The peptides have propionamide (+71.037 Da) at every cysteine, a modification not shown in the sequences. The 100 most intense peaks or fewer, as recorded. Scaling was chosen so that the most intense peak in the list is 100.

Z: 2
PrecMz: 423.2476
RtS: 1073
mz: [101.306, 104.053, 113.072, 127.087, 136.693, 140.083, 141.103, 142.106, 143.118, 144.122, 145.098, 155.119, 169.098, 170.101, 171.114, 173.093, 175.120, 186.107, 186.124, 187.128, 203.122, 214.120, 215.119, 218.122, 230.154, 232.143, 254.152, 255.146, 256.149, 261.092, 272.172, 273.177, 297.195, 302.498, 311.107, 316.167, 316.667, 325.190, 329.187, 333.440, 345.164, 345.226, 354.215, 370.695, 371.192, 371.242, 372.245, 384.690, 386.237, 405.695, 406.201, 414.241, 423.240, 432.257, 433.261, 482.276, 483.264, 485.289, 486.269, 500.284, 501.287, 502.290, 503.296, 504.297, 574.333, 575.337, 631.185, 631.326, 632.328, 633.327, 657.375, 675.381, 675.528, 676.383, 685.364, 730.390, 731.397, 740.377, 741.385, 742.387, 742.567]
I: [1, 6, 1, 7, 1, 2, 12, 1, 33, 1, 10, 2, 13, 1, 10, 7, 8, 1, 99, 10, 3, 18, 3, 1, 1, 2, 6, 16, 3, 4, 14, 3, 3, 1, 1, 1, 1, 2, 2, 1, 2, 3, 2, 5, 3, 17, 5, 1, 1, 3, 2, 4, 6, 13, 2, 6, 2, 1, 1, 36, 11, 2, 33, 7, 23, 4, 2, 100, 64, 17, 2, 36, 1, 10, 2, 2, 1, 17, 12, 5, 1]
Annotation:
175.120  y(1) +R
232.143  y(2) +G
345.226  y(3) +L
432.257  y(4) +S
503.296  y(5) +A
574.333  y(6) +A
675.381  y(7) +T
171.114  b(2) +GI
414.241  b(5) +TAA
485.289  y(5)-H2O
486.269  y(5)-NH3
657.375  y(7)-H2O
329.187  y(7)-H2O++
254.152  b(3)-H2O
325.190  b(4)-H2O
143.118  a(2)
144.122  a(2) isotope
433.261  y(4) isotope
504.297  y(5) isotope
575.337  y(6) isotope
676.383  y(7) isotope
Plausible peptides:
- GITAASLGR (almost certain)
Chemical formula: C35H64N12O12 | Calculated monoisotopic mass: 844.4767 Da | Cleavages seen: 7 of 8 | Observed mass: 844.481 Da

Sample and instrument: The biological source of the sample is Desulfofundulus sp. TPOSR. Cell pellets sonicated in Tris-HCl, reduced (DTT), denatured (urea), alkylated (acrylamide), protein aggregation capture on magnetic beads, trypsin digestion, C8 cleanup; nanoLC C18 50 min gradient, Orbitrap Exploris 480 MS/MS, label-free quantification. Conditions of this sample: strain: TPOSR (DSM 110707); genome: GCF_011393055.1; material: cells; treatment: lactate (20 mM) as electron donor; time: mid-exponential phase. Protease: trypsin. Fragmentation: HCD; instrument: Orbitrap Exploris 480.